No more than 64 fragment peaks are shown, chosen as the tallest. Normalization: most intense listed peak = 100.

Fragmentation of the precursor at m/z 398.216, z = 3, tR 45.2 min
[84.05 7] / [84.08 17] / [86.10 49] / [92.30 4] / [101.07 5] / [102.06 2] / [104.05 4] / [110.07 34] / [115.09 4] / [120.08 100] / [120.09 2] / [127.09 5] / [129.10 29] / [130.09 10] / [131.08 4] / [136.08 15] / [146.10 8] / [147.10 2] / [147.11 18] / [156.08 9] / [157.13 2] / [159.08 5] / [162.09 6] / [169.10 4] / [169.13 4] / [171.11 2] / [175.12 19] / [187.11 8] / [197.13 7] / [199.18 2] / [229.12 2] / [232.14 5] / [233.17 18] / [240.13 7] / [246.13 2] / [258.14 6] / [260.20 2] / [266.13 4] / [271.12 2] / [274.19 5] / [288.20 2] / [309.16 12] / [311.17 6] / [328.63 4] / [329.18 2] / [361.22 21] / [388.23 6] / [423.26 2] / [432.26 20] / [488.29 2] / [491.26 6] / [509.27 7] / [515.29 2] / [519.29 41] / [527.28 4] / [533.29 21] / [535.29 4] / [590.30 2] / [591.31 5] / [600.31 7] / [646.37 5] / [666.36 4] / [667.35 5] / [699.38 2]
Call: EKAPTFSASVR
Chance of being right: 0.99
Modifications: none
Matched intensity: 42%
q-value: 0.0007
Protein: Apoptotic chromatin condensation inducer in the nucleus (Acin1, Q9JIX8)
Species: Mus musculus
Observed mass: 1191.626 Da
Marked peaks: 84.05 = E-H2O immonium, 84.08 = K-NH3 immonium, 102.06 = a1, 120.08 = F immonium, 175.12 = y1, 240.13 = b2-H2O, 258.14 = b2, 274.19 = y2, 311.17 = b3-H2O, 329.18 = b3, 361.22 = y3, 432.26 = y4, 509.27 = b5-H2O, 519.29 = y5, 527.28 = b5, 666.36 = y6

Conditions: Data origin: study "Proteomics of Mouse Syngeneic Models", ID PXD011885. Material from Mus musculus was analysed. Recorded for this sample: strain: MC38; tumor type: colorectal cancer; extract: membrane-enriched fraction. Digested with trypsin. Acquisition: HCD on Q Exactive.